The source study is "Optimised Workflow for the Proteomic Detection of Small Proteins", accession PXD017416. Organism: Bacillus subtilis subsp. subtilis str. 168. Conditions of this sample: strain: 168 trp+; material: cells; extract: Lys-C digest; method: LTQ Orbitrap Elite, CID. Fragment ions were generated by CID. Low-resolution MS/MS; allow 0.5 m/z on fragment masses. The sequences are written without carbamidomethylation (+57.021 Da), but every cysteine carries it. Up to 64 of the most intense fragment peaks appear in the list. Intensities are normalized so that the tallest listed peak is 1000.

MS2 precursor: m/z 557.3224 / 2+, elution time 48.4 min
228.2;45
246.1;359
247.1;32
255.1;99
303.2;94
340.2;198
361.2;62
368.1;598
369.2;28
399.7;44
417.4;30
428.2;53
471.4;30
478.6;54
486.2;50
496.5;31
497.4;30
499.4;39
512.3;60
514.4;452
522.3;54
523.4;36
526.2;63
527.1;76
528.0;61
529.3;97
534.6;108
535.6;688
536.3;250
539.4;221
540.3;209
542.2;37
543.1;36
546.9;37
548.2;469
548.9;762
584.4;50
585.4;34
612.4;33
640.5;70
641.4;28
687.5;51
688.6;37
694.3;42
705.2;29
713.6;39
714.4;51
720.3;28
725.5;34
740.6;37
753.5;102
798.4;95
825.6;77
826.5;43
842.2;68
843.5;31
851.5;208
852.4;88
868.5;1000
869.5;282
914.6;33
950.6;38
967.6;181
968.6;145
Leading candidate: [+43.0058]-RLAQQIDVK
How sure: moderate
Neutral mass: 1112.630 Da
What each peak is: 228.2: y2-H2O | 246.1: y2 | 361.2: y3 | 512.3: b4 | 548.2: prec-H2O++ | 584.4: y5-H2O | 612.4: a5 | 640.5: b5 | 641.4: b5 iso1 | 725.5: a6 | 753.5: b6 | 851.5: b7-NH3 | 852.4: b7-NH3 iso1 | 868.5: b7 | 869.5: b7 iso1 | 914.6: y8 | 950.6: b8-NH3 | 967.6: b8